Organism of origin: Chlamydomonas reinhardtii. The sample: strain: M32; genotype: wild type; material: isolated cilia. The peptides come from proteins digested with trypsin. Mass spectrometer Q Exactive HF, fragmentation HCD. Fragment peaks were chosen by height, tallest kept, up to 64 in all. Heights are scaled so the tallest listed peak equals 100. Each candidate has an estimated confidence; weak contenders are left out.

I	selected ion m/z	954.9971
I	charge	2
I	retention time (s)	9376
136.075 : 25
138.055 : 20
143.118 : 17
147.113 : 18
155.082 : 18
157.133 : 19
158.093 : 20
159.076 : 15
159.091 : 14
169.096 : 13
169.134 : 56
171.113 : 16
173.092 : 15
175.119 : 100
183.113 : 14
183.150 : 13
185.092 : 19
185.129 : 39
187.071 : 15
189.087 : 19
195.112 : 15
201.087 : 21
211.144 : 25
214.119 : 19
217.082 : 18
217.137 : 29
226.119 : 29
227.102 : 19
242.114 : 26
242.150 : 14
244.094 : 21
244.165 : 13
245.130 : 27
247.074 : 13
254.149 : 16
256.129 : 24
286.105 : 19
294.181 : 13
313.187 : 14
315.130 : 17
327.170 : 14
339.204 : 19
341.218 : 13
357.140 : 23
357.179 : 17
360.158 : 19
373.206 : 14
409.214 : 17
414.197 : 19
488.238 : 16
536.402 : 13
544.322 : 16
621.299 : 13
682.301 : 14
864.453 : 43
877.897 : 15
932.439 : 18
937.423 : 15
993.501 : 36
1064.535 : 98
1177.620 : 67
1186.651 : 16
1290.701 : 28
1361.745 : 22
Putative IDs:
- LMDTSALIAEVNIEYAR [very strong, 99%]
Modifications: none
Chemical formula: C83H137N21O28S
Calculated monoisotopic mass: 1907.9663 Da
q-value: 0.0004
Protein: Uncharacterized protein (CHLRE_09g392282v5, A0A2K3DE97)
Position in protein: 281-297
Stretches of unproven order: L1-M2, T4-S5, V11-E14, Y15-A16
Assignments: 136.075 = imm. Y; 158.093 = y_1-NH3; 175.119 = y_1; 217.137 = a_2; 245.130 = b_2; 357.179 = internal-NIE; 360.158 = b_3; 373.206 = internal-TSAL; 409.214 = y_3; 414.197 = internal-AEVN; 864.453 = y_7; 993.501 = y_8; 1064.535 = y_9; 1177.620 = y_10; 1290.701 = y_11; 1361.745 = y_12